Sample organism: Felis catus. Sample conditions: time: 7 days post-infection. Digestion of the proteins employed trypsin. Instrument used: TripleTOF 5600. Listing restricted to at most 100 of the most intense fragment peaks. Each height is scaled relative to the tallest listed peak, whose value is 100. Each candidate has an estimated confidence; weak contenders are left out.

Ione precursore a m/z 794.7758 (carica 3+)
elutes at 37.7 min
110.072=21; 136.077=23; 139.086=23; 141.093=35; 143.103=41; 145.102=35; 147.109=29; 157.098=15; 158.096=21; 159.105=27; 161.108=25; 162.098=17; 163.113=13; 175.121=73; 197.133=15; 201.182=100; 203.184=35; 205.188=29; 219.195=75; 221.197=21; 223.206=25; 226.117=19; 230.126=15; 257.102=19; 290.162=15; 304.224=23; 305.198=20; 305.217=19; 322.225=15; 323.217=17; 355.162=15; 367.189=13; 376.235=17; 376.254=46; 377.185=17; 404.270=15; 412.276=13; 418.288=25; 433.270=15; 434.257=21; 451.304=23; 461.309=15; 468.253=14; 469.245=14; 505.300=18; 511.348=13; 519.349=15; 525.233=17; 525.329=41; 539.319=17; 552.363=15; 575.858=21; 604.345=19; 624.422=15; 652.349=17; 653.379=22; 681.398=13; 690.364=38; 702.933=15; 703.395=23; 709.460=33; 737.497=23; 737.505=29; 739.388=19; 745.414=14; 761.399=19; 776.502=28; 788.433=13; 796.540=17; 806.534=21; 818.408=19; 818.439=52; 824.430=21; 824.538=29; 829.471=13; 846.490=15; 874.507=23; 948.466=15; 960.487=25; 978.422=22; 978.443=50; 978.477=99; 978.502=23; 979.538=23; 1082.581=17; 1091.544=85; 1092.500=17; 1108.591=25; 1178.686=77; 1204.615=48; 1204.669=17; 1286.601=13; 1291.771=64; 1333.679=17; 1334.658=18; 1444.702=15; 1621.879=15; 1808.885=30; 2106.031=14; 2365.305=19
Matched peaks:
- 175.121: y1 +R
- 377.185: y3 +SD
- 690.364: y6 +SLI
- 761.399: y7 +A
- 818.439: y8 +G
- 978.477: y9 +C(cam)
- 1091.544: y10 +L
- 1204.615: y11 +L
- 1333.679: y12 +E
- 737.505: b1 +(itraq8)-K(itraq8)
- 824.538: b2 +S
- 461.309: b3++ +P
- 525.329: b4++ +Q
- 1178.686: b5 +E
- 1291.771: b6 +L
- 702.933: b7++ +L
- 1621.879: b9 +C(cam)G
- 1444.702: y13-NH3
- 806.534: b2-H2O
- 404.270: b2-NH3++
- 796.540: a2
- 355.162: internal PQE
Best candidate: (itraq8)-K(itraq8)SPQELLC(cam)GASLISDR (99%)
Mods: an iTRAQ 8-plex tag on the N-terminus, an iTRAQ 8-plex tag on K1 and carbamidomethylation on C8
Calculated monoisotopic mass: 2381.3198 Da
Mass error: -6.0 ppm
Residues whose order the peaks leave open: S11-I13, S14-D15